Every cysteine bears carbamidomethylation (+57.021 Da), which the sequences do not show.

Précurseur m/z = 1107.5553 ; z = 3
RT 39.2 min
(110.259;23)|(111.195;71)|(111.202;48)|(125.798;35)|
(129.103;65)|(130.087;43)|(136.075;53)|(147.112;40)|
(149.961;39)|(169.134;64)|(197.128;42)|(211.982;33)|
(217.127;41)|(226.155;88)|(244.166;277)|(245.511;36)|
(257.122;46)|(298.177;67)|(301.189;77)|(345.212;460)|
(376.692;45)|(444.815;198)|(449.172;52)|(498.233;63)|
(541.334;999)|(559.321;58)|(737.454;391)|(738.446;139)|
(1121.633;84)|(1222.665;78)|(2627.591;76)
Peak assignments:
y1+: 147.11
y2+: 244.17
y3+: 345.21
y5+: 541.33
y7+: 737.45
y11+: 1121.63
y1-H2O+: 129.10
y1-NH3+: 130.09
y2-H2O+: 226.16
int(PV-CO): 169.13
int(PV): 197.13
int(QQ): 257.12
int(PVT): 298.18
int(PGQSQ): 498.23
immonium Y: 136.08
Peptide: ATNYDSPVPGQSQPNGQSVAVTGAQQPVPVTPK with an M+1 precursor, less likely, 25% or ATNYDSPVPGQSQPN[Deamidated]GQSVAVTGAQQPVPVTPK, less likely, 20% or another sequence or form, about even, 55%
Deamidation and a 13C precursor both add about 1 Da.

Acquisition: Biological source: Homo sapiens. Proteolysis: trypsin. The experiment used HCD for fragmentation.